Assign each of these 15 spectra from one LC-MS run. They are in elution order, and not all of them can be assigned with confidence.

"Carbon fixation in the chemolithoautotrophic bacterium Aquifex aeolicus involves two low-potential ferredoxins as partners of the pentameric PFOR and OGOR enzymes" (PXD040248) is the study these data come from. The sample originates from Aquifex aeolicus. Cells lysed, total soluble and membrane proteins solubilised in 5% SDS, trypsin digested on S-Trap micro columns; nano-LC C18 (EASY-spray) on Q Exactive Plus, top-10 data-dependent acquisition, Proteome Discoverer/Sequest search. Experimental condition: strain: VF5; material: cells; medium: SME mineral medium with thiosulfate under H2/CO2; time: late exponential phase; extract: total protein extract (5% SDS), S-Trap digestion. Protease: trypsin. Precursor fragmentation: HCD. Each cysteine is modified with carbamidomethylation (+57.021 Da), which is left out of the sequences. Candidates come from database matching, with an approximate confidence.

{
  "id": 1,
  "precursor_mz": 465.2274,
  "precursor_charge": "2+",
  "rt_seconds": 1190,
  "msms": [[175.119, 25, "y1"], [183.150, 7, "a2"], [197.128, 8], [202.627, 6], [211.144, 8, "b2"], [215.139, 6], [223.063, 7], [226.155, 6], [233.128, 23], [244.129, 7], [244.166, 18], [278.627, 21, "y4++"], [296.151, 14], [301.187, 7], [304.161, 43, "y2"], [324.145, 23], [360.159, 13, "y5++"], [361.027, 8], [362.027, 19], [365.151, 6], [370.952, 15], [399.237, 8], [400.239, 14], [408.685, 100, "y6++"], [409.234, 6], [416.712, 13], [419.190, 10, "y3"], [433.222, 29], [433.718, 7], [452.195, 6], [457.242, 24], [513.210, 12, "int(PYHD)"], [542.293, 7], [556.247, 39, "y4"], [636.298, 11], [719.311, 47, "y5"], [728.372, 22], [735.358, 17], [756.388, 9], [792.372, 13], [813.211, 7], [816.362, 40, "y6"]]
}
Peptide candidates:
1) IPYHDER (prob. 0.99)
Chemical formula: C41H60N12O13
Mass error: -0.0 ppm
Bond coverage: 6 of 6
Source protein: Anthranilate synthase component 1 (trpE, O66849)
Species: Aquifex aeolicus

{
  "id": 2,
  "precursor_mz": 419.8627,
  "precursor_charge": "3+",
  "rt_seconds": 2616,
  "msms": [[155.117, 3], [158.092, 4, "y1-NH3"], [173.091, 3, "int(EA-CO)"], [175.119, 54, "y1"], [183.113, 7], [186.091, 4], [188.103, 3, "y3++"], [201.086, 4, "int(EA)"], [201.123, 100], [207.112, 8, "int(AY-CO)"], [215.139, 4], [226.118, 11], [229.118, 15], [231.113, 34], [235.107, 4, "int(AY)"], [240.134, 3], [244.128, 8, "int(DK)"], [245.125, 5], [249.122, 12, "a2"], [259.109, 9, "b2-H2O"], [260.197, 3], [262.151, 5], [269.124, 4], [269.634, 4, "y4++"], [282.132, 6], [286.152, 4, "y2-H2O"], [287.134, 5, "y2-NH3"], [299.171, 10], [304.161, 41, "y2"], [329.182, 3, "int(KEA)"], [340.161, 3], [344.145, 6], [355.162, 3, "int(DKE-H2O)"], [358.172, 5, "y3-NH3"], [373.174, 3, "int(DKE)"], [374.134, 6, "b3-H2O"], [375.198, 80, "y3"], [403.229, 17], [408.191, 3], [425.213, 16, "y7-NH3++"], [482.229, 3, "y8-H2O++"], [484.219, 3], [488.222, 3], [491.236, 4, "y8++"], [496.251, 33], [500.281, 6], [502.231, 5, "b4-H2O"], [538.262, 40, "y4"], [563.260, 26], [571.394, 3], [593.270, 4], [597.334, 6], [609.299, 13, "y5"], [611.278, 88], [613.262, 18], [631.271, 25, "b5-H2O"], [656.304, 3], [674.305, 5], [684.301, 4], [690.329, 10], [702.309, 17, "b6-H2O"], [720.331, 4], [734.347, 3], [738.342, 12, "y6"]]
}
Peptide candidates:
1) EFDKEAYAER (prob. 0.99)
Chemical formula: C55H80N14O20
Mass error: -0.8 ppm
Bond coverage: 7 of 9
Source protein: Large ribosomal subunit protein uL10 (rplJ, O67760)
Species: Aquifex aeolicus

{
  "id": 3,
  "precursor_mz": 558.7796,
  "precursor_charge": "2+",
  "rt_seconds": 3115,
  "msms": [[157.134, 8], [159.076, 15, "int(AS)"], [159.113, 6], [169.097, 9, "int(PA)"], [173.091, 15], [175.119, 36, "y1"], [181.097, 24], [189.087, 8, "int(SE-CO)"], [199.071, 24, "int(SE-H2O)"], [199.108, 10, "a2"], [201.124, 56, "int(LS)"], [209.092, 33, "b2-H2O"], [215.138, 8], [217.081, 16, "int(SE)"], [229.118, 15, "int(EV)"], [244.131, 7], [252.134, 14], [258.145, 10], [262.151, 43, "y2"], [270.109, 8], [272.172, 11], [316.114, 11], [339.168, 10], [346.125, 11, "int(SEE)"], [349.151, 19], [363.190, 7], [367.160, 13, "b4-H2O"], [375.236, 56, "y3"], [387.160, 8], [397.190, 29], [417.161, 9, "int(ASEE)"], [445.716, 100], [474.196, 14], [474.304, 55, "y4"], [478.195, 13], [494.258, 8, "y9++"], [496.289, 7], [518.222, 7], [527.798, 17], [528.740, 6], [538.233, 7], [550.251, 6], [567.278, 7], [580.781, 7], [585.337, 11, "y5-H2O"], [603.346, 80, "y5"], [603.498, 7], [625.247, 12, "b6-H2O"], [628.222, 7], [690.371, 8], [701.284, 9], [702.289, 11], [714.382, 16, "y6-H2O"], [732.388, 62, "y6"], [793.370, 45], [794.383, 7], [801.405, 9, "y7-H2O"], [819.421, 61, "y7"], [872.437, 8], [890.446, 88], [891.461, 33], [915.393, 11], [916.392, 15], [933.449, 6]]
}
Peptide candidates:
1) EPASEEVLSR (prob. 0.99)
Chemical formula: C46H77N13O19
Mass error: -1.1 ppm
Bond coverage: 8 of 9
Source protein: D-3-phosphoglycerate dehydrogenase (serA, O67741)
Species: Aquifex aeolicus

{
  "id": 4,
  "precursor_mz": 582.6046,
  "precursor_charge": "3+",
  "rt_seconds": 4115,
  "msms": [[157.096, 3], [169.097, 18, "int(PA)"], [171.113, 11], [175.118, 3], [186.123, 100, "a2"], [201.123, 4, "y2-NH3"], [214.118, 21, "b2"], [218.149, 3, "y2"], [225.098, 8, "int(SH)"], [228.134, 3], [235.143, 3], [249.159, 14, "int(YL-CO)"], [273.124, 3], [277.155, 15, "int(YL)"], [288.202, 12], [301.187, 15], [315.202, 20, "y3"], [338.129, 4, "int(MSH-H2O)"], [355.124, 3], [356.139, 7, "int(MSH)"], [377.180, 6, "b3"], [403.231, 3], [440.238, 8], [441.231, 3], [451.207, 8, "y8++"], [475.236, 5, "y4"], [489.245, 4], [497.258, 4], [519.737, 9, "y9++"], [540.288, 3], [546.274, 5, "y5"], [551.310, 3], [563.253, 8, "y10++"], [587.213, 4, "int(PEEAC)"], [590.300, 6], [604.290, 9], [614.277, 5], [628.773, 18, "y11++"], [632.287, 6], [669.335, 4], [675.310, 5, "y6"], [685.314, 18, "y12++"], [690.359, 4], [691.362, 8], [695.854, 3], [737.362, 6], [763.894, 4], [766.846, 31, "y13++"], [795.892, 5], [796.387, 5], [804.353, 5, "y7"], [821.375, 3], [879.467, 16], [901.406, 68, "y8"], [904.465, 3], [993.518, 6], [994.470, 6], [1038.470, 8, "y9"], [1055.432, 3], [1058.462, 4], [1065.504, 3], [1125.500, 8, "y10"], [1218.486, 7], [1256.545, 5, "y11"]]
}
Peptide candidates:
1) NVYLMSHPEEACPAK (prob. 0.99)
Chemical formula: C75H116N20O24S2
Mass error: +0.4 ppm
Bond coverage: 12 of 14
Source protein: Alkyl hydroperoxide reductase C (ahpC1, O66779)
Species: Aquifex aeolicus

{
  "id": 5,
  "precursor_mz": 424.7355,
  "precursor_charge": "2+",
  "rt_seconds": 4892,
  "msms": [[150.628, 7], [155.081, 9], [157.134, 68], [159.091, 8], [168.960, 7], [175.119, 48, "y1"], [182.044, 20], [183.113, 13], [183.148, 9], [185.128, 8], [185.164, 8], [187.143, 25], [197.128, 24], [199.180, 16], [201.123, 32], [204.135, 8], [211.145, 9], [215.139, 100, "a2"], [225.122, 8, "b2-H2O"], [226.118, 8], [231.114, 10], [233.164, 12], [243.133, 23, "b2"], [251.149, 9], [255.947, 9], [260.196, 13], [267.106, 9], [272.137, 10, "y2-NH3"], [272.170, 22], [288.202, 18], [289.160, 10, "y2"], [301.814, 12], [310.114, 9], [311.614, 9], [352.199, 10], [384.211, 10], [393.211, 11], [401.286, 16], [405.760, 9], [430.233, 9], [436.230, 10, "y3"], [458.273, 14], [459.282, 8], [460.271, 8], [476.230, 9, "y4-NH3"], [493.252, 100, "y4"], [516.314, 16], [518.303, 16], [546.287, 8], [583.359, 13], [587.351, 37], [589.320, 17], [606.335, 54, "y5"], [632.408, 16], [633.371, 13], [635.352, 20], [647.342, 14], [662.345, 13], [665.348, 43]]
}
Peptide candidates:
1) ELLGFNR (prob. 0.99)
Chemical formula: C38H61N11O11
Mass error: +1.5 ppm
Bond coverage: 5 of 6
Source protein: Argininosuccinate lyase (argH, O67383)
Species: Aquifex aeolicus

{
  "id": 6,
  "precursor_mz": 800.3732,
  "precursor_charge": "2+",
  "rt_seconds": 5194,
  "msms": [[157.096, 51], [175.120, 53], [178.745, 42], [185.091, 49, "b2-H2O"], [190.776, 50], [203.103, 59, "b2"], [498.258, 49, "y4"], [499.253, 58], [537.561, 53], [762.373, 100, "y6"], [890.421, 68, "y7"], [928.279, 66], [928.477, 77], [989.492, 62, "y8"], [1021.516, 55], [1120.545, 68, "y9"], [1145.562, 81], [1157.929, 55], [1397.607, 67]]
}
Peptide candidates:
1) TTGGYMVQTYYTSK (prob. 0.90)
Chemical formula: C71H106N16O24S
Mass error: +2.0 ppm
Bond coverage: 6 of 13
Source protein: Propionate--CoA ligase (acs, O67872)
Species: Aquifex aeolicus

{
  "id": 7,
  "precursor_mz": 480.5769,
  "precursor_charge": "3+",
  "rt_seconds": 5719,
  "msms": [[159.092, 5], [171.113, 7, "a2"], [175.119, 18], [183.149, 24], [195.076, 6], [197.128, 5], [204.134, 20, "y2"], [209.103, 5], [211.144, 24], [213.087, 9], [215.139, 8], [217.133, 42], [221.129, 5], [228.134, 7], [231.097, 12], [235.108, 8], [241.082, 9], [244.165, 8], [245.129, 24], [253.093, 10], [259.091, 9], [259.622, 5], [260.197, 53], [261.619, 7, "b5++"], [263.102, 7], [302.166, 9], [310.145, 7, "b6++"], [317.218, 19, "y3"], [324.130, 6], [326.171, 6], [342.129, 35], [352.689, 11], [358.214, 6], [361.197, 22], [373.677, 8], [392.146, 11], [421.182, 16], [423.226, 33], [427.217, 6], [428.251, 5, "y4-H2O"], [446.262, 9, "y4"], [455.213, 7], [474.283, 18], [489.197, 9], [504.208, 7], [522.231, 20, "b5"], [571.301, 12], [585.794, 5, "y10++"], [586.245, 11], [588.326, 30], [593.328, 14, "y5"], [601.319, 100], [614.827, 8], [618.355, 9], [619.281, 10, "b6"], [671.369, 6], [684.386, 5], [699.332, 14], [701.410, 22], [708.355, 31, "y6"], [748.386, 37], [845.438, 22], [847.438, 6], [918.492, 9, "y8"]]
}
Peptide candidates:
1) TPAHDPLDFEIGK (prob. 0.99)
Chemical formula: C65H98N16O21
Mass error: -0.3 ppm
Bond coverage: 8 of 12
Source protein: Valine--tRNA ligase (valS, O67411)
Species: Aquifex aeolicus

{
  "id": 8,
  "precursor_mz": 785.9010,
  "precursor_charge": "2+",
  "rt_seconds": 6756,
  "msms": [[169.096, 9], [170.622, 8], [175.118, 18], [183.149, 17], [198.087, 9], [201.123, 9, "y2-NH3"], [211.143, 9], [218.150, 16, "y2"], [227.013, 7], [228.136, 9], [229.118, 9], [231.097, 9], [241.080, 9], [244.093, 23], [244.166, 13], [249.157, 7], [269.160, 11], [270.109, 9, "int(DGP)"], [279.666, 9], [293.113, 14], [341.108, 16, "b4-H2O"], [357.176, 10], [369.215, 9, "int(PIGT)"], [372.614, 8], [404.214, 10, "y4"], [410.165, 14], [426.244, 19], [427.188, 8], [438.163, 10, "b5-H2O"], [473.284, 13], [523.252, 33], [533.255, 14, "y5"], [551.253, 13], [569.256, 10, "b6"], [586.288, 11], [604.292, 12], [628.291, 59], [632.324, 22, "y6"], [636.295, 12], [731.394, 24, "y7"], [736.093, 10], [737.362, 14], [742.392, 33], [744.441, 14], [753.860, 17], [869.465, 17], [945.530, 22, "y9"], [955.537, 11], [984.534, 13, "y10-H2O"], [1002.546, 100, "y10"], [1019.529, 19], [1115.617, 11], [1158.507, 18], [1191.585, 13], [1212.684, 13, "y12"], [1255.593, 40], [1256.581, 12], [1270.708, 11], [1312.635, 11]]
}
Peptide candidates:
1) EGDGPIGTIVVEADAK (prob. 0.99)
Chemical formula: C67H111N17O26
Mass error: -0.7 ppm
Bond coverage: 8 of 15
Source protein: 33 kDa chaperonin (hslO, O67810)
Species: Aquifex aeolicus

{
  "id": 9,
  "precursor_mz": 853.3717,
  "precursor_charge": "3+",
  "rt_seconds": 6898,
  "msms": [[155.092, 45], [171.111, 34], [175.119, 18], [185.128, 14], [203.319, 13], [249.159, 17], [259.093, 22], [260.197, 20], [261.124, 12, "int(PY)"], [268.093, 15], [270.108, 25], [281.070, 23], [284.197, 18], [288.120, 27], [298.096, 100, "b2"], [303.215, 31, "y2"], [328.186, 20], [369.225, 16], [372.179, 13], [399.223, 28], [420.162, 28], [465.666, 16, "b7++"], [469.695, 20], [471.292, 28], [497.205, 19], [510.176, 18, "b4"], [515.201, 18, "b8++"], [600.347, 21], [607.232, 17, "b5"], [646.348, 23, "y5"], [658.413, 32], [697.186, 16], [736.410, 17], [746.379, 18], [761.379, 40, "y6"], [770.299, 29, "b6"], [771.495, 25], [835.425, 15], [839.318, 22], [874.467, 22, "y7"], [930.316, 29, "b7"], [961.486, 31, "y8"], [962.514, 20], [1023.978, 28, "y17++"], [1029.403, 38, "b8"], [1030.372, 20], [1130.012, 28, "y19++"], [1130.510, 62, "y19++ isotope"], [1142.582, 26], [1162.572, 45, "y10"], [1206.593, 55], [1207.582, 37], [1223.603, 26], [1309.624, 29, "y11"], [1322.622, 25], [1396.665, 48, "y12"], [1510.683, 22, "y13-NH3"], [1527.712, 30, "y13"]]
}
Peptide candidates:
1) HCPDPYCVMSFSNSIDEVDRK as its M+2 isotope (prob. 0.99)
Chemical formula: C107H162N30O37S3
Bond coverage: 14 of 20
Source protein: Archaemetzincin (aq_459, O66764)
Species: Aquifex aeolicus

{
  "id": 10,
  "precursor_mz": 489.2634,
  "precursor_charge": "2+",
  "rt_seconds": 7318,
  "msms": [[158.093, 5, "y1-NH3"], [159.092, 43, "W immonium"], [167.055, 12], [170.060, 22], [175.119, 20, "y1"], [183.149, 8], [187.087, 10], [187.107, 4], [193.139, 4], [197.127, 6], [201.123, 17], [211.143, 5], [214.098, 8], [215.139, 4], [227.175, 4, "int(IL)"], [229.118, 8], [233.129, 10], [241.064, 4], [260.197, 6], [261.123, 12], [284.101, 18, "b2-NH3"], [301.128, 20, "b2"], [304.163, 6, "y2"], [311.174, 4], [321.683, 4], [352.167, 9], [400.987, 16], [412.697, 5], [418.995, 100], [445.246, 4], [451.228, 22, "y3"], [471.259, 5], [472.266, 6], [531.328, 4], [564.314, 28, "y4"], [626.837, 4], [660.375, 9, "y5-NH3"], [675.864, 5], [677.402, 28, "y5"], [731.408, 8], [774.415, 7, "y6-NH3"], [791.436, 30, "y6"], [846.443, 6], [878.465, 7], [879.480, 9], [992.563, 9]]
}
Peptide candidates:
1) WNILFER (prob. 0.99)
Chemical formula: C47H68N12O11
Mass error: -0.8 ppm
Bond coverage: 6 of 6
Source protein: Probable inorganic carbon transporter subunit DabA (dabA, O67026)
Species: Aquifex aeolicus

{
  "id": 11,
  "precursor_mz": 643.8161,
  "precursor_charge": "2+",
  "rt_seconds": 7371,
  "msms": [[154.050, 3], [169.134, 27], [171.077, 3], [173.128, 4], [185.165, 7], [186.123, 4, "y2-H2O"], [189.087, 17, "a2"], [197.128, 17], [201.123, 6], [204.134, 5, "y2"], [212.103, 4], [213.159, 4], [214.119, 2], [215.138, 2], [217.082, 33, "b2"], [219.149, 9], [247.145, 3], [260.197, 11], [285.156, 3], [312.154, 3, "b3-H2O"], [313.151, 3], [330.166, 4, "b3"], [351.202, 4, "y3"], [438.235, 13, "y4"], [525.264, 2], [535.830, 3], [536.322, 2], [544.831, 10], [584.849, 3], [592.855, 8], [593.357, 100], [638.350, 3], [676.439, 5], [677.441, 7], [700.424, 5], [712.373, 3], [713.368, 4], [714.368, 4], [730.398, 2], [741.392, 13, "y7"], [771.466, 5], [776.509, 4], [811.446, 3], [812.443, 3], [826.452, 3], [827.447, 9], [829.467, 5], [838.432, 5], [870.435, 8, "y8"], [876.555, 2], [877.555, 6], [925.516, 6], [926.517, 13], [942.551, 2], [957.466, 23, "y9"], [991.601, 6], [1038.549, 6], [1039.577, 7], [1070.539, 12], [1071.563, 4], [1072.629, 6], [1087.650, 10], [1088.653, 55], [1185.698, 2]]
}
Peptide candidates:
1) SELSEFGVSFGK (prob. 0.99)
Chemical formula: C58H87N13O20
Mass error: -1.1 ppm
Bond coverage: 7 of 11
Source protein: Uncharacterized protein aq_1850 (aq_1850, O67702)
Species: Aquifex aeolicus

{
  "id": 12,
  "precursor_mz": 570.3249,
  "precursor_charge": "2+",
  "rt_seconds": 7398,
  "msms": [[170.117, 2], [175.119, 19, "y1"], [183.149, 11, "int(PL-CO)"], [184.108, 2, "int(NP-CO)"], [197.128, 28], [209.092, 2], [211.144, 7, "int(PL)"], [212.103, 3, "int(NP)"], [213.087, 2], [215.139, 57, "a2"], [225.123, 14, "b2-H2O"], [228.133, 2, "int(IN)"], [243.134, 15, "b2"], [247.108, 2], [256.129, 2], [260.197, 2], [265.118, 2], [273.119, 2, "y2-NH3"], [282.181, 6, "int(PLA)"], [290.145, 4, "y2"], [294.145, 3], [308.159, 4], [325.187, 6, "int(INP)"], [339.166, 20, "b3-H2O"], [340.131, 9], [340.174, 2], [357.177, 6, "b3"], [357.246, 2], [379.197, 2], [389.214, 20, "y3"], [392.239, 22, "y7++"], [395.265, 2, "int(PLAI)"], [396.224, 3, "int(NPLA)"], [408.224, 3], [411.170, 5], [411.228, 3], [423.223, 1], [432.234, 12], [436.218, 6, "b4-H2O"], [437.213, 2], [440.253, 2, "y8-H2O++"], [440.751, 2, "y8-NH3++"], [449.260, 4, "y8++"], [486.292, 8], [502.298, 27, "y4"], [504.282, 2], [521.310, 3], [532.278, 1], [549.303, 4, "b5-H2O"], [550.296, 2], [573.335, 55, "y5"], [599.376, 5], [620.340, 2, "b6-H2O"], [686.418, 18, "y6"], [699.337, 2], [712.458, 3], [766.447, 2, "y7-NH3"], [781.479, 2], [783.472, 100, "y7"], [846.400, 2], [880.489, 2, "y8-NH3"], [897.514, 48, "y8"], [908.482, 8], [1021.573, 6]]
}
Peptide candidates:
1) EINPLAIVDR (prob. 0.99)
Chemical formula: C50H86N14O16
Mass error: +0.5 ppm
Bond coverage: 8 of 9
Source protein: Succinyl-CoA ligase beta subunit (sucC1, O67330)
Species: Aquifex aeolicus

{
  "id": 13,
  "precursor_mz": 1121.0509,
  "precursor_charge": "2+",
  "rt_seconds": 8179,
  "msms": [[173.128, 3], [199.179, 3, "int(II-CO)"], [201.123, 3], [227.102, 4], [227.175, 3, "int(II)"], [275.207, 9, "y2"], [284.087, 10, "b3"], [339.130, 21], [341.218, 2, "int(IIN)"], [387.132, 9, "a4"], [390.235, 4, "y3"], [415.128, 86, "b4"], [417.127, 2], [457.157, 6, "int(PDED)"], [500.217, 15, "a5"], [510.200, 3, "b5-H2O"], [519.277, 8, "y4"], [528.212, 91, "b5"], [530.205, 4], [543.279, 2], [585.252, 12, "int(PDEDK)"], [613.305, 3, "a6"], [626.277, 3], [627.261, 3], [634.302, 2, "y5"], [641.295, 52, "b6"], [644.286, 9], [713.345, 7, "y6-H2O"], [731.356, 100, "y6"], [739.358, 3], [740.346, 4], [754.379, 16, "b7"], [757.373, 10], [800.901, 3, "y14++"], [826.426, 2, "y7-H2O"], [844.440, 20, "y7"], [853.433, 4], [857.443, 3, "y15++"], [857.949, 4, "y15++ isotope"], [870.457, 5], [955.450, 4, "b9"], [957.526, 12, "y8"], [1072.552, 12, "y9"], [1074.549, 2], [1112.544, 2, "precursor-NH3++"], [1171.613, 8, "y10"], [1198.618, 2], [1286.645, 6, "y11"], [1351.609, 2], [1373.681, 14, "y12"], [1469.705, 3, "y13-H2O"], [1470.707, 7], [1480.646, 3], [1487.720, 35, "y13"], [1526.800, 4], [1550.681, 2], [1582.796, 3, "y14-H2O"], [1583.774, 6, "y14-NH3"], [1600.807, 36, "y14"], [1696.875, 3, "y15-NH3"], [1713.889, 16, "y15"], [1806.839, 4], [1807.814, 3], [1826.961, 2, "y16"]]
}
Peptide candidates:
1) EN[Ammonia-loss]GMIIINSDVDIIPDEDKK (prob. 0.70)
2) anything else (prob. 0.30)

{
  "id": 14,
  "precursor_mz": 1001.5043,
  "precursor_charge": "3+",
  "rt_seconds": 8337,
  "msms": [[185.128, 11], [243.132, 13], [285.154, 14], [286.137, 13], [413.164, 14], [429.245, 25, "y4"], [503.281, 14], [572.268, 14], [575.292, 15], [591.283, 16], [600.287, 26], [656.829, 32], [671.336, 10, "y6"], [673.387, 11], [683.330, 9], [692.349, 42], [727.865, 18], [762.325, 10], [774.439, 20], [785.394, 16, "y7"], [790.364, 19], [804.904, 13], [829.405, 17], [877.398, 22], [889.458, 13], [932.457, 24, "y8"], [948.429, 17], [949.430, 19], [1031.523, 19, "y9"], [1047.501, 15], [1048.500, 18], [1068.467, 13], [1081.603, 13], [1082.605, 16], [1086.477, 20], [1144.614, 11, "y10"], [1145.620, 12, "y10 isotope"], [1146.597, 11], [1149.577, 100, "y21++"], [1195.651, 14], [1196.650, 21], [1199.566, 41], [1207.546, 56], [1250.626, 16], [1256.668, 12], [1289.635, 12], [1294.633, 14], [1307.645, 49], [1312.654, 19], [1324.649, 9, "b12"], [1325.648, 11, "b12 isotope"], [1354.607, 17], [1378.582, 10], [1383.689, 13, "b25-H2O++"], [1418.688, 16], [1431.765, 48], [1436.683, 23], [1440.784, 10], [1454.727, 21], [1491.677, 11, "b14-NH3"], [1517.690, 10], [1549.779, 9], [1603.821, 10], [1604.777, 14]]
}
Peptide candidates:
1) DKDFVVYDLGATPSTTFLVFNQNPNAK as its M+1 isotope (prob. 0.90)
Chemical formula: C137H205N33O43
Bond coverage: 8 of 26
Source protein: Transporter (Extracellular solute binding protein family 5) (oppA, O67429)
Species: Aquifex aeolicus

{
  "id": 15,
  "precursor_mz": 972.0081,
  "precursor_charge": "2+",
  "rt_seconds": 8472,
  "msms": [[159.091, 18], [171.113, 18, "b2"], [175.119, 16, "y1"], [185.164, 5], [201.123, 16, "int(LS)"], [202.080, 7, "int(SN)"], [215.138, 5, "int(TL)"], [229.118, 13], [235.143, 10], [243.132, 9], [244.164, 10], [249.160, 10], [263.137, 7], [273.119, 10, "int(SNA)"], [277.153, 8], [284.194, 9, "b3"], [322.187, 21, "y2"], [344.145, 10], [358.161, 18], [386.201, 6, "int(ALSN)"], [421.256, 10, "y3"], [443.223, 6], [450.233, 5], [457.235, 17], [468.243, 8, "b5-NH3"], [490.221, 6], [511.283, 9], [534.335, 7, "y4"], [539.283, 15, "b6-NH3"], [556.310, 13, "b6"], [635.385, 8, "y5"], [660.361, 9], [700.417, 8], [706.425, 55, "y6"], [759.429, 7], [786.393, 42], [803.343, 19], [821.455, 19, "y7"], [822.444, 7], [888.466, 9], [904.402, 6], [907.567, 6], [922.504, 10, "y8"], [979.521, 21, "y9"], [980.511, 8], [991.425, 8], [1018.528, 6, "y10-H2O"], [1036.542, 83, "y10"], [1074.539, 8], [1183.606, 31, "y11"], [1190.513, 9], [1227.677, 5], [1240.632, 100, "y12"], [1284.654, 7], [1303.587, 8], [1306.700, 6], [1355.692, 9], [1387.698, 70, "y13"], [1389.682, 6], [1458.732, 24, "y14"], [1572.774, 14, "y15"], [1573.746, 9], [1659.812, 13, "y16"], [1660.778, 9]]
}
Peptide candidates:
1) VALSNAFGFGGTN[Deamidated]ATLVFR (prob. 0.99)
Chemical formula: C89H135N23O26
Mass error: +3.5 ppm
Bond coverage: 17 of 18
Source protein: 3-oxoacyl-[acyl-carrier-protein] synthase 2 (fabF, O67612)
Species: Aquifex aeolicus